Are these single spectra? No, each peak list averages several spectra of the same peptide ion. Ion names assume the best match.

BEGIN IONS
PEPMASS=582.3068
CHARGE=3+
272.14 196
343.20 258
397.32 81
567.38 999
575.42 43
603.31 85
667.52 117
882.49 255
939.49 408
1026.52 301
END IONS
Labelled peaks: 567.38 (y5) | 882.49 (y8) | 939.49 (y9) | 1026.52 (y10)
Likeliest peptide: VYSGVVNSGDTVL(+6.02)N(+0.98)SVK, strong, 90%
Molecular formula: C69[13C]6H123N19O28; Theoretical neutral mass: 1743.8986 Da; Share of listed intensity explained: 72%; Bonds covered: 4 of 16; Species: Escherichia coli

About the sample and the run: Taxonomy: Escherichia coli. Fragmentation used: HCD. Fragment m/z values are accurate only to about 0.5.